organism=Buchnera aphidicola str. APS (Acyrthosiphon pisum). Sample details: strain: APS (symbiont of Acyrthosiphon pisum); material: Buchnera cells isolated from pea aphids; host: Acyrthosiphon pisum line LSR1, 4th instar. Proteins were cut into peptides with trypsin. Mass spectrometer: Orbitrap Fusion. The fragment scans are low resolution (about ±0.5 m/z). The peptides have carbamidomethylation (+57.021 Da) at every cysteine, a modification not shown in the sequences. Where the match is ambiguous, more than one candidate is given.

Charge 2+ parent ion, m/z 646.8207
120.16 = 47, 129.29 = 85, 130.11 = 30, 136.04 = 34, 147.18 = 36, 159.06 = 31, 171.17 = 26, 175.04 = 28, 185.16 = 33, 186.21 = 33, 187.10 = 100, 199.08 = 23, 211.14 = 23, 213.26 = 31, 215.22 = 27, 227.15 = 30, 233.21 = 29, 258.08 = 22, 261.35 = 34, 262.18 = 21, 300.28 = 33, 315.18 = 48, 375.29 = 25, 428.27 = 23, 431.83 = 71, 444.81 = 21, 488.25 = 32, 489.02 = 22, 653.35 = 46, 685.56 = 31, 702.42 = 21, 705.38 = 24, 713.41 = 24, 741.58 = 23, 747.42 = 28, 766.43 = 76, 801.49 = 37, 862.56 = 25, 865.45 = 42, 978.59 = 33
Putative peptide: GAGEIVLNM(ox)MNK (likely, 75%) or GAGEIVLNMM(ox)NK (long shot, 20%)
Source protein: Imidazole glycerol phosphate synthase subunit HisF (hisF, P57206) | Neutral mass: 1291.627 Da
What each peak is (best match):
120.16 = 47 "?", 129.29 = 85 "?", 130.11 = 30 "?", 136.04 = 34 "?", 147.18 = 36 "y1", 159.06 = 31 "?", 171.17 = 26 "?", 175.04 = 28 "?", 185.16 = 33 "?", 186.21 = 33 "b3", 187.10 = 100 "?", 199.08 = 23 "?", 211.14 = 23 "?", 213.26 = 31 "?", 215.22 = 27 "?", 227.15 = 30 "?", 233.21 = 29 "?", 258.08 = 22 "?", 261.35 = 34 "y2", 262.18 = 21 "?", 300.28 = 33 "?", 315.18 = 48 "b4", 375.29 = 25 "y3-NH3", 428.27 = 23 "b5", 431.83 = 71 "?", 444.81 = 21 "?", 488.25 = 32 "?", 489.02 = 22 "?", 653.35 = 46 "y5", 685.56 = 31 "?", 702.42 = 21 "?", 705.38 = 24 "?", 713.41 = 24 "?", 741.58 = 23 "?", 747.42 = 28 "?", 766.43 = 76 "y6", 801.49 = 37 "?", 862.56 = 25 "?", 865.45 = 42 "y7", 978.59 = 33 "y8"